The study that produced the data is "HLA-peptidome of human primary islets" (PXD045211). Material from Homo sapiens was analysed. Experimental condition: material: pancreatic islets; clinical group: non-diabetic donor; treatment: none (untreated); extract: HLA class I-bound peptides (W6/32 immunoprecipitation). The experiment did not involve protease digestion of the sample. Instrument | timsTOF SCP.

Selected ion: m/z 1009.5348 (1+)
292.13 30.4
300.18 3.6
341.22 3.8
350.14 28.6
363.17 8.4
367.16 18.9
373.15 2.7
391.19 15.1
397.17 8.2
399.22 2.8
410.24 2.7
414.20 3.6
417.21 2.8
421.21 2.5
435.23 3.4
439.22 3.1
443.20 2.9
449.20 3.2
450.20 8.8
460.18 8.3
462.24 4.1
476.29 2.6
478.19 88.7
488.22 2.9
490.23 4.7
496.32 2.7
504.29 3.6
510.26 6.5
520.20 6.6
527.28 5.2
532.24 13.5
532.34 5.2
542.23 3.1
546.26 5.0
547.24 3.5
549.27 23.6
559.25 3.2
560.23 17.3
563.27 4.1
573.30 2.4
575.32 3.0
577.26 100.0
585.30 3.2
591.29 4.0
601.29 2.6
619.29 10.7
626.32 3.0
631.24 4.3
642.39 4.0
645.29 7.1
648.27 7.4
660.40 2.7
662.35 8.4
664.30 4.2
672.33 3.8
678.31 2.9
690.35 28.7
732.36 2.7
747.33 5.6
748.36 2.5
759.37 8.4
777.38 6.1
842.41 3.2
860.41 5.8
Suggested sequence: DAYQVLSTL
Confidence in the match: near certain, 99%
Not ruled out: none
Modified residues: none; Error: +14.6 ppm; Bond coverage: 5 of 8; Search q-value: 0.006; Protein match: Cohesin subunit SA-2 (STAG2, Q8N3U4); Species: Homo sapiens; Neutral mass: 1008.528 Da
What each peak is: 292.13: internal YQ, 341.22: internal QVL, 350.14: b3+, 363.17: internal AYQ, 391.19: internal YQV, 450.20: a4+, 460.18: b4-H2O+, 462.24: internal AYQV, 478.19: b4+, 504.29: internal YQVL, 532.34: y5+, 549.27: a5+, 559.25: b5-H2O+, 560.23: b5-NH3+, 577.26: b5+, 642.39: y6-H2O+, 660.40: y6+, 662.35: a6+, 672.33: b6-H2O+, 690.35: b6+, 759.37: b7-H2O+, 777.38: b7+, 860.41: b8-H2O+